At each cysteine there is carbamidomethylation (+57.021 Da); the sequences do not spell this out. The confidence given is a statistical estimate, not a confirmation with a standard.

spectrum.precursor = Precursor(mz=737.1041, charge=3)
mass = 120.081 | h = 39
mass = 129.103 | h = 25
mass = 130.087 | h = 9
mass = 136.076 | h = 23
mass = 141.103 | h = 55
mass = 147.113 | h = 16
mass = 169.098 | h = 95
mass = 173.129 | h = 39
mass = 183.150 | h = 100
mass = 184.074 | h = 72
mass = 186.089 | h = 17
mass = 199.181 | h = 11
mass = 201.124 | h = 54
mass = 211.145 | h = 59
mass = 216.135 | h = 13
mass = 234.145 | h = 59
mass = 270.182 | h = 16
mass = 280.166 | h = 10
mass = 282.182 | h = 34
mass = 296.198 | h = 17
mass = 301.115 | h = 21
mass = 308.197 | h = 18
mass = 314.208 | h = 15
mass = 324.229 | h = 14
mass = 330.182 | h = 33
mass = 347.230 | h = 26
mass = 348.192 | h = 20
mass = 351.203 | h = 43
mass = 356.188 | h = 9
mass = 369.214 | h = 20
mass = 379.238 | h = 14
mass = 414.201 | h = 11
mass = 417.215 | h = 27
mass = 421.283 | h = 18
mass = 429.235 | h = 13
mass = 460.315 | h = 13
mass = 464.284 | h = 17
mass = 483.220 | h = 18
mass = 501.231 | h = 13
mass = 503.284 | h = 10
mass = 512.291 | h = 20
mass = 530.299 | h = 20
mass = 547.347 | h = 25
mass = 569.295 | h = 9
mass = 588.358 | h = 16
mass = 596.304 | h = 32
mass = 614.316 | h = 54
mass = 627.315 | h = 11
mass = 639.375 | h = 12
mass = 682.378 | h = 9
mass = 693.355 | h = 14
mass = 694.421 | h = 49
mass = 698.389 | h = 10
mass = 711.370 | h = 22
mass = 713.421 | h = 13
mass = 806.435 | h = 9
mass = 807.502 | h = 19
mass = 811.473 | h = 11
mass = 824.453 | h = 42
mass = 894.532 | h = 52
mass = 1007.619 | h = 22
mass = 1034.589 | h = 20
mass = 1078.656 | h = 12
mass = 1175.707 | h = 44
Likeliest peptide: LSLDGQPLPLPALSIFSIISK (90%)
Modifications: none | Calculated mass: 2208.2770 Da | Error: +6.1 ppm | Matched intensity: 77% | Bonds covered: 17 of 20 | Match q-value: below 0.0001 | From protein: Glycogen debranching enzyme (NCU00743, Q7SED5) | Species: Neurospora crassa | Observed mass: 2208.290 Da | Order not fixed by the main ion series: L1-S2, G5-Q6, P9-L10
Annotation:
ion	m/z
y1	147.113
y2	234.145
y3	347.230
y4	460.315
y5	547.347
y6	694.421
y7	807.502
y8	894.532
y9	1007.619
y10	1078.656
y11	1175.707
y11(2+)	588.358
b2	201.124
b3	314.208
b4	429.235
b6	614.316
b7	711.370
b8	824.453
b10	1034.589
y1-H2O	129.103
y1-NH3	130.087
y2-H2O	216.135
b3-H2O	296.198
b6-H2O	596.304
b7-H2O	693.355
a2	173.129
int(PA-CO)	141.103
int(PA)	169.098
int(PL-CO)	183.150
int(GQ)	186.089
int(PL)	211.145
int(LPA)	282.182
int(DGQ)	301.115
int(PLP)	308.197
int(LPL)	324.229
int(SIF-H2O)	330.182
int(SIF)	348.192
int(PALS)	369.214
int(PLPA)	379.238
int(LDGQ)	414.201
int(PLPL)	421.283
imm F	120.081

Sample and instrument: This sample is of Neurospora crassa origin. The sample: strain: FGSC 2489; genotype: wild type; medium: Vogel's salts, pre-grown on 2% sucrose; treatment: D-xylose; dose: 2 mM; time: 2 minute. Proteolysis was carried out with trypsin. Spectra were acquired on Q Exactive.